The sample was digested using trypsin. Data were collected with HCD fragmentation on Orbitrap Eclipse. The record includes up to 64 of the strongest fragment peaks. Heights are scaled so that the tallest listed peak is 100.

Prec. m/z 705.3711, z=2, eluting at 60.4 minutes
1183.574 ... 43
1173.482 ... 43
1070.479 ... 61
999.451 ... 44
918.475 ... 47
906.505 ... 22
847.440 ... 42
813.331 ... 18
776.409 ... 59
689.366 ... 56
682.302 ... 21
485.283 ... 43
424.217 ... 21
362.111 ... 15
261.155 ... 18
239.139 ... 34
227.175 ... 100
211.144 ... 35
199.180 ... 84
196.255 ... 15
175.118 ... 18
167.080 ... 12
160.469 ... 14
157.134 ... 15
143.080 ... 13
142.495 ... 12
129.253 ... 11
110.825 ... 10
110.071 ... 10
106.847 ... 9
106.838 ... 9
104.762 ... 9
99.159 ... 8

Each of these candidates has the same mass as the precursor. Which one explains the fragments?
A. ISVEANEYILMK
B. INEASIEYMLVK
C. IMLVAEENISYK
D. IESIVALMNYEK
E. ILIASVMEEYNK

Answer E: ILIASVMEEYNK. Per candidate, the matched b and y ions number 0 for A, 0 for B, 0 for C, 0 for D and 8 for E.

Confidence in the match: secure
Fragment ions: 227.18 (b2+), 199.18 (a2+), 1070.48 (y9+), 999.45 (y8+), 1183.57 (y10+), 424.22 (y3+), 682.30 (y5+), 261.16 (y2+), 813.33 (y6+)